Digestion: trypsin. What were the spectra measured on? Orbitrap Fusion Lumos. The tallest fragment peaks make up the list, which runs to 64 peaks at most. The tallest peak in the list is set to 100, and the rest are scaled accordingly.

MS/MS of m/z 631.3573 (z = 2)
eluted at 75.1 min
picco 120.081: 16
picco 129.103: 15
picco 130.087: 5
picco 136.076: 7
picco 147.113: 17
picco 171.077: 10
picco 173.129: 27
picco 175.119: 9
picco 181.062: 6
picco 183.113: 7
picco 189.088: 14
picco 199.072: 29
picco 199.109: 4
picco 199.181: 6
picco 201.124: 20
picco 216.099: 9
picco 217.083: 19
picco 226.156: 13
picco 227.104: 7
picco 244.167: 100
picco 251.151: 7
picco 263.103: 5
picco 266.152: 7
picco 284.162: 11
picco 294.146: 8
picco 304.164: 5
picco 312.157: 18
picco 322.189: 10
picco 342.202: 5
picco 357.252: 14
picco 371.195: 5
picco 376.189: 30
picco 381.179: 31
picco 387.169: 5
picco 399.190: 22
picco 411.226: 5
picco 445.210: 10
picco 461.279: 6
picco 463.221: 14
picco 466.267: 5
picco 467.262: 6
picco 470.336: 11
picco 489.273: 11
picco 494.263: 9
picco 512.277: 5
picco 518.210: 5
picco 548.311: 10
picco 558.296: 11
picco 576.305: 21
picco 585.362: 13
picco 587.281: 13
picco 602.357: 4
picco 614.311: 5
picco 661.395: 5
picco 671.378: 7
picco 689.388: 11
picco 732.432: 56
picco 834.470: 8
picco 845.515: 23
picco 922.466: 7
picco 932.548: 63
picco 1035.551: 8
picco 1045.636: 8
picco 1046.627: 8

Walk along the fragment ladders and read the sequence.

From precursor m/z 631.3573 and charge 2+, the neutral mass comes to 1260.700 Da.

Start at 19.018 (water plus a proton) and follow the y series from the C-terminus:
y1 147.113: +128.095 = K
y2 244.167: +97.054 = P
y3 357.252: +113.085 = L/I
y4 470.336: +113.084 = L/I
y5 585.362: +115.026 = D
y6 732.432: +147.070 = F
y7 845.515: +113.083 = L/I
y8 932.548: +87.033 = S
y9 1045.636: +113.088 = L/I
What remains between the final y ion and the whole peptide (MH+)? 216.07 = a gap, perhaps D + T, or E + S

Result: (216.07 Da)LSLFDLLPK, incomplete where a mass is shown. I and L are not distinguished.

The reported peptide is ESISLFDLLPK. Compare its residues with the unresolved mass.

ES accounts for the 216.07 gap (calc. 216.075).
Calculated mass 1260.697 Da; observed 1260.700 Da.

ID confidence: 99%
Annotated peaks: 147.113 [y1], 244.167 [y2], 357.252 [y3], 470.336 [y4], 585.362 [y5], 732.432 [y6], 845.515 [y7], 932.548 [y8], 1045.636 [y9], 217.083 [b2], 129.103 [y1-H2O], 130.087 [y1-NH3], 226.156 [y2-H2O], 199.072 [b2-H2O], 312.157 [b3-H2O], 399.190 [b4-H2O], 512.277 [b5-H2O], 189.088 [a2], 173.129 [internal-SI-CO], 183.113 [internal-SI-H2O], 201.124 [internal-SI], 263.103 [internal-FD], 342.202 [internal-DLL], 376.189 [internal-LFD], 461.279 [internal-ISLF], 463.221 [internal-SLFD], 489.273 [internal-LFDL], 120.081 [imm. F]